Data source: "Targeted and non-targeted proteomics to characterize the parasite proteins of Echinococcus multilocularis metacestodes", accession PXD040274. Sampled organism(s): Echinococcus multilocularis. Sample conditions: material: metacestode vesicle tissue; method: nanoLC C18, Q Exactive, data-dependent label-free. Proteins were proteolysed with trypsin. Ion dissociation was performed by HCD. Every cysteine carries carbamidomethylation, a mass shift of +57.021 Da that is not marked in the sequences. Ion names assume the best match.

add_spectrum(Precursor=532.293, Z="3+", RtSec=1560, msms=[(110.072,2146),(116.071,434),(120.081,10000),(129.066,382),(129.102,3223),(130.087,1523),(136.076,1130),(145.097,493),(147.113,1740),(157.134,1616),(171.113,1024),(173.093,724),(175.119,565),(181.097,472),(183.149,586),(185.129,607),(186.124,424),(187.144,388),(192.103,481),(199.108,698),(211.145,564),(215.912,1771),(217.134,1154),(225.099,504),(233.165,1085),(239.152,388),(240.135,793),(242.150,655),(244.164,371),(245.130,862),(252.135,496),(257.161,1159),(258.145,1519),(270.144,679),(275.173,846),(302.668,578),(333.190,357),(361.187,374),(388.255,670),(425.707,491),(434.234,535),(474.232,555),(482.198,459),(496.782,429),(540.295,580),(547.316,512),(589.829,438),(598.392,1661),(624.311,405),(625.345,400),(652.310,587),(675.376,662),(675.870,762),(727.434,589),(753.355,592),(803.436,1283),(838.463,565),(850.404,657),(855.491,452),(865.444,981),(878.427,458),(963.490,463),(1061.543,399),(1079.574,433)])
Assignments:
mz,ion
110.072,imm. H
120.081,imm. F
129.102,y1-H2O
130.087,y1-NH3
145.097,int TA-CO
147.113,y1
171.113,int AV
173.093,int TA
181.097,int PT-H2O
183.149,int PL-CO
199.108,int PT
211.145,int PL
217.134,a2
225.099,int SH
242.150,int LQ
245.130,b2
252.135,int PTA-H2O
257.161,y2-H2O
258.145,y2-NH3
270.144,int PTA
275.173,y2
388.255,y3
425.707,b8-H2O 2+
482.198,int SHQE
496.782,y8 2+
540.295,y9 2+
589.829,y10 2+
598.392,y5
625.345,y11 2+
675.870,y12 2+
727.434,y6
838.463,y7-NH3
850.404,b8-H2O
855.491,y7
1079.574,y9
Best hit: FPTAVSHQEPLLQK
Posterior probability: 0.99
Elemental formula: C73H115N19O21 | Theoretical neutral mass: 1593.8515 Da | Backbone bonds with an ion: 11 of 13 | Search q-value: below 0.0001 | Protein match: Ribosomal protein (EmuJ_000776500, A0A068Y6N5) | Protein positions: 147-160 | Protein's organism: Echinococcus multilocularis | Residues whose order the peaks leave open: F1-P2, P10-L11